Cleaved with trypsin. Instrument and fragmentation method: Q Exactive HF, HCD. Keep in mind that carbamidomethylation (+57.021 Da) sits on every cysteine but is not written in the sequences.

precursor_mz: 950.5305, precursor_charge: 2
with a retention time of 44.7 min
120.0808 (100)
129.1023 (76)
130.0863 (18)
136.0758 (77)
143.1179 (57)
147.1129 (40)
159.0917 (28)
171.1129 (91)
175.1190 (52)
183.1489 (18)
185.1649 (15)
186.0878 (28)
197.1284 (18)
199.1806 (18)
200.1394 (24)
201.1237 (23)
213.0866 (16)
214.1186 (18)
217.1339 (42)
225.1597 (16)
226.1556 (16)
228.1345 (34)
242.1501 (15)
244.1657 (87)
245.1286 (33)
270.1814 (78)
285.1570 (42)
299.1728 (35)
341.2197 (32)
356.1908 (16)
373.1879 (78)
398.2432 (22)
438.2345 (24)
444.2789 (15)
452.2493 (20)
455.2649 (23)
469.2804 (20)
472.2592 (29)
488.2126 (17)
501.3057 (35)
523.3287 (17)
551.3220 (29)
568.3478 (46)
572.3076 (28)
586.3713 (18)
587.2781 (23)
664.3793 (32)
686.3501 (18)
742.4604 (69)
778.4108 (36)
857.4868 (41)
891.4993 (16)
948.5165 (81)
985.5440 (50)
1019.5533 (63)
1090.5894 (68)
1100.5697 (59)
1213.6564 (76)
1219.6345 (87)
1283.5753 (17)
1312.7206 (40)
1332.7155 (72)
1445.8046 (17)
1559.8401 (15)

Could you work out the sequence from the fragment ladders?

For the precursor at m/z 950.5305 in charge state 2+, the neutral mass is 1899.046 Da.

From the C-terminus, the y series, with water plus one proton (19.018) as its origin:
y1 147.1129: +128.0951 = K
y2 244.1657: +97.0528 = P
y4 444.2789: +200.1132 = perhaps L/I + S, or T + V (order unknown)
y5 501.3057: +57.0268 = G
y7 778.4108: +277.1051 = perhaps N + Y (order unknown)
y8 891.4993: +113.0885 = L/I
y9 948.5165: +57.0172 = G
y10 1019.5533: +71.0368 = A
y11 1090.5894: +71.0361 = A
y12 1219.6345: +129.0451 = E
y13 1332.7155: +113.0810 = L/I
y14 1445.8046: +113.0891 = L/I
y15 1559.8401: +114.0355 = N
How far from the last y ion to MH+? 340.21 = residues not identified by this step

Reading from the N-terminal end, the b series starts at a proton (1.007):
b2 171.1129: +170.1056 = perhaps A + V, or G + L/I (order unknown)
b3 270.1814: +99.0685 = V
b4 341.2197: +71.0383 = A
b5 455.2649: +114.0452 = N
b6 568.3478: +113.0829 = L/I

Result: {170.1056}VANLLEAAGL{277.1051}G{200.1132}PK, incomplete where a mass is shown. Any L could be I.

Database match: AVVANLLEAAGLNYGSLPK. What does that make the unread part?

The gap of 170.1056 is AV, calculated 170.106.
The gap of 277.1051 is NY, calculated 277.106.
The gap of 200.1132 is SL, calculated 200.116.
The whole peptide comes to 1899.047 Da, against 1899.046 measured.

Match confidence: 99%
Assignments:
171.1129  b2
1219.6345  y12
244.1657  y2
948.5165  y9
270.1814  b3
136.0758  imm Y
129.1023  y1-H2O
1332.7155  y13
1090.5894  y11
1019.5533  y10
143.1179  a2
568.3478  b6
285.1570  int VAN
147.1129  y1
778.4108  y7
501.3057  y5
299.1728  int ANL
228.1345  int NL
341.2197  b4
551.3220  b6-NH3
186.0878  int AN
438.2345  b5-NH3
200.1394  int NL-CO
455.2649  b5
201.1237  int SL
398.2432  int VANL
130.0863  y1-NH3
1445.8046  y14
891.4993  y8
356.1908  int AGLN
226.1556  y2-H2O
1559.8401  y15
242.1501  int AGL
444.2789  y4